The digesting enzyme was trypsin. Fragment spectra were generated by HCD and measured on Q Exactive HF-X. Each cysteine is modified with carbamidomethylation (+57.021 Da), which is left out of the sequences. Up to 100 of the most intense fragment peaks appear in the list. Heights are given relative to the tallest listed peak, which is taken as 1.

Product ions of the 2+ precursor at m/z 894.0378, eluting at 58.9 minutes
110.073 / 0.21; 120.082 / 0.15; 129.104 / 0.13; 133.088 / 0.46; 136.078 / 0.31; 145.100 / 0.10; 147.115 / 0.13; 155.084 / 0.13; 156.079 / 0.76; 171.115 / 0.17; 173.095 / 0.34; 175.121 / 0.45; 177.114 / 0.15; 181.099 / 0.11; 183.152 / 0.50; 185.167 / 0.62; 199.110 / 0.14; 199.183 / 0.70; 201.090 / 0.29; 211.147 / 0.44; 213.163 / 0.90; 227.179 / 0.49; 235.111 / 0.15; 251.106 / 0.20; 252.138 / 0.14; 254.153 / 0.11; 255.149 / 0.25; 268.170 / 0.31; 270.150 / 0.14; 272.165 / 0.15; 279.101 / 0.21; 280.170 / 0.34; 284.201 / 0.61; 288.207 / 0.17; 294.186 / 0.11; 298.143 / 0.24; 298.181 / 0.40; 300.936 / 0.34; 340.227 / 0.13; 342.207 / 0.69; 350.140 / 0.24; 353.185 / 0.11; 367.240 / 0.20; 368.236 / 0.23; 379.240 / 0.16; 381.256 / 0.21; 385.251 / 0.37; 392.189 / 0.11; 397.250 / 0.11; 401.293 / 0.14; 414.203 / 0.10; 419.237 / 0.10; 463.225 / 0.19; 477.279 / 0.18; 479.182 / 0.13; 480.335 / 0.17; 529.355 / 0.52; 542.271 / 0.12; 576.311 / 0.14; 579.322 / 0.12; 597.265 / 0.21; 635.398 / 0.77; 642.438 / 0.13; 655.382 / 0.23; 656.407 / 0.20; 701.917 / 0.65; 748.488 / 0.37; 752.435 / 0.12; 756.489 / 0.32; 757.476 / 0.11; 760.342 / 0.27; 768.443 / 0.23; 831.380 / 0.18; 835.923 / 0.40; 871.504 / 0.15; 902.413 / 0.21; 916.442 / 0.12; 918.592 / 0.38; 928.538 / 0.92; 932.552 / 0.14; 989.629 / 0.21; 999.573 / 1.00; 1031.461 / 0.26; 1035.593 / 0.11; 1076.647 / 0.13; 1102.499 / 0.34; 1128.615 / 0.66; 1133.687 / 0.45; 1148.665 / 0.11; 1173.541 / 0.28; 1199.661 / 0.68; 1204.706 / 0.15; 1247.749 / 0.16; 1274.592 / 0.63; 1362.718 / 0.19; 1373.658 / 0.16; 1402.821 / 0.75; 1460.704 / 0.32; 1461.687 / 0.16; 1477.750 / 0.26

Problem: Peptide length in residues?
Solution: Peptide length = 19 residues.

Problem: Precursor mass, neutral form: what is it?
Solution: A neutral mass of 1786.061 Da follows from (m/z − 1.00728) × 2.

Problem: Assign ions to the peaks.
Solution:
- y1, 156.079
- y2, 255.149
- y3, 368.236
- y6, 635.398
- y7, 748.488
- y9, 918.592
- y10, 989.629
- y12, 1133.687
- y15, 1402.821
- y15^2+, 701.917
- y16^2+, 752.435
- b2, 213.163
- b3, 284.201
- b4, 385.251
- b4-18, 367.240
- a2, 185.167
- int(ATP-18), 252.138
- int(VAT-18), 254.153
- int(PAV), 268.170
- int(ATP), 270.150
- int(VAT), 272.165
- int(GILP), 381.256
- int(PTAGS), 414.203
- imm. H, 110.073

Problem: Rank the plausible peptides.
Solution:
- IVATPTAGSAGILPAVLVH: 99%

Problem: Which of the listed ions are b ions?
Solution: b2, b3 and b4.

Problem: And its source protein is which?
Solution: L-serine dehydratase (sdaAA, A0A1D2LXS2, Brochothrix thermosphacta), residues 111 to 129.

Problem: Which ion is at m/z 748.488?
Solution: The ion observed at m/z 748.488 is y7. It represents the last 7 residues (LPAVLVH), charge 1+.

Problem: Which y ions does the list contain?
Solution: y1, y2, y3, y6, y7, y9, y10, y12, y15 and y16.